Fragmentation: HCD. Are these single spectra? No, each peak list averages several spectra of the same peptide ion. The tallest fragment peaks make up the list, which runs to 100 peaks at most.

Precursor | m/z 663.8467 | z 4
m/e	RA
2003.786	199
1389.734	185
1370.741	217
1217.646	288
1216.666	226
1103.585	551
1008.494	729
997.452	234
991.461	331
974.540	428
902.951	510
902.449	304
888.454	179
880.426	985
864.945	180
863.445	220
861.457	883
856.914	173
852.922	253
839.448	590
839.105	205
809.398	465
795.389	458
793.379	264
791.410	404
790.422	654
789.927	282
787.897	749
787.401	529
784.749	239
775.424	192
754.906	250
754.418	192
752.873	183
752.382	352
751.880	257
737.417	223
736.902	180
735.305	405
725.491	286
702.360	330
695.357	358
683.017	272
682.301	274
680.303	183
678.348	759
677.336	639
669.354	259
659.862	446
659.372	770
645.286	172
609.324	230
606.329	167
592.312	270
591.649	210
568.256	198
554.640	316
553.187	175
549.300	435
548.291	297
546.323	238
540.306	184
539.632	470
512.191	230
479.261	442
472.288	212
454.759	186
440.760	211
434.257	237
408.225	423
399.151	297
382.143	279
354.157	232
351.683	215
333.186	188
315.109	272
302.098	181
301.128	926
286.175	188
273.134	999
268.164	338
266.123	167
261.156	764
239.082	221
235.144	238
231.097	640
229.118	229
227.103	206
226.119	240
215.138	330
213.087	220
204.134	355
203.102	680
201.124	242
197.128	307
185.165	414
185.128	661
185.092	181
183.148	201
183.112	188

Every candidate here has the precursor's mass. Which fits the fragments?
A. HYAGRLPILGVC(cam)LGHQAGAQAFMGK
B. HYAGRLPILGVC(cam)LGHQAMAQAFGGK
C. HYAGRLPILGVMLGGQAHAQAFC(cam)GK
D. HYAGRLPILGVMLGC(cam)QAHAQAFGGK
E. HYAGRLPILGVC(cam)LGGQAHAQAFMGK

B, peptide HYAGRLPILGVC(cam)LGHQAMAQAFGGK.

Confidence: very strong, 99%
Fragment ions: 204.134: y2, 261.156: y3, 273.134: a2, 301.128: b2, 354.157: b3-H2O, 408.225: y4, 454.759: b8++, 479.261: y5, 568.256: b5-NH3, 591.649: b16+++, 669.354: b12++, 678.348: y7, 754.418: b14++, 784.749: y23+++, 809.398: y8, 839.105: y24+++, 839.448: y24+++ isotope, 880.426: y9, 991.461: y10-NH3, 1008.494: y10